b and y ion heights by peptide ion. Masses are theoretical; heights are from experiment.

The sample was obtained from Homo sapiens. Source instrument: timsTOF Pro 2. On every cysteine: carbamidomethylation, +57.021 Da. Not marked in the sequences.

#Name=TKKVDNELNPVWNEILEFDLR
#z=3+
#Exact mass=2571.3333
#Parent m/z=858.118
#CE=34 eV
| m/z | abundance | Annotation |
| :-: | :-: | :-: |
| 679.341 | 1000 | y5 |
| 1334.674 | 734 | y10 |
| 521.780 | 709 | b9++ |
| 288.203 | 658 | y2 |
| 905.509 | 456 | y7 |
| 619.841 | 443 | b11++ |
| 667.841 | 367 | y10++ |
| 464.759 | 329 | b8++ |
| 712.880 | 177 | b12++ |
| 1148.595 | 127 | y9 |
END

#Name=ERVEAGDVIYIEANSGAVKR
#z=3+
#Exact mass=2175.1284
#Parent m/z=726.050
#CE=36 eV
| m/z | abundance | Annotation |
| :-: | :-: | :-: |
| 931.496 | 1000 | y9 |
| 969.500 | 722 | b9 |
| 856.416 | 448 | b8 |
| 757.348 | 408 | b7 |
| 466.251 | 390 | y9++ |
| 309.190 | 386 | y6++ |
| 402.282 | 372 | y3 |
| 617.373 | 368 | y6 |
| 428.712 | 354 | b8++ |
| 1132.563 | 336 | b10 |
| 379.177 | 327 | b7++ |
| 1044.580 | 305 | y10 |
| 731.416 | 287 | y7 |
| 485.254 | 247 | b9++ |
| 802.453 | 242 | y8 |
| 823.905 | 215 | b15++ |
| 1245.647 | 184 | b11 |
| 401.730 | 179 | y8++ |
| 1207.643 | 161 | y11 |
| 286.151 | 144 | b2 |
| 566.785 | 135 | b10++ |
| 687.849 | 135 | b12++ |
| 530.341 | 121 | y5 |
| 385.219 | 99 | b3 |
| 522.793 | 94 | y10++ |
| 585.299 | 54 | b5 |
| 660.867 | 54 | y12++ |
| 623.327 | 49 | b11++ |
END

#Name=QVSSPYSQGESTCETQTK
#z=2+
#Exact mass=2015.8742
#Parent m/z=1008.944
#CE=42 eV
| m/z | abundance | Annotation |
| :-: | :-: | :-: |
| 1268.542 | 1000 | y11 |
| 1355.574 | 508 | y12 |
| 1140.484 | 424 | y10 |
| 934.427 | 390 | b9 |
| 954.420 | 390 | y8 |
| 1540.622 | 186 | b14 |
END

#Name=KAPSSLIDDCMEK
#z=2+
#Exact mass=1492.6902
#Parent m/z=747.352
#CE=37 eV
| m/z | abundance | Annotation |
| :-: | :-: | :-: |
| 276.155 | 1000 | y2 |
| 682.253 | 1000 | y5 |
| 584.340 | 973 | b6 |
| 1110.481 | 891 | y9 |
| 567.227 | 740 | y4 |
| 1023.449 | 712 | y8 |
| 1294.565 | 671 | y11 |
| 1197.513 | 575 | y10 |
| 1365.603 | 562 | y12 |
| 927.478 | 411 | b9 |
| 384.224 | 370 | b4 |
| 1087.509 | 343 | b10 |
| 697.424 | 164 | b7 |
| 797.280 | 151 | y6 |
| 812.451 | 137 | b8 |
| 910.365 | 137 | y7 |
END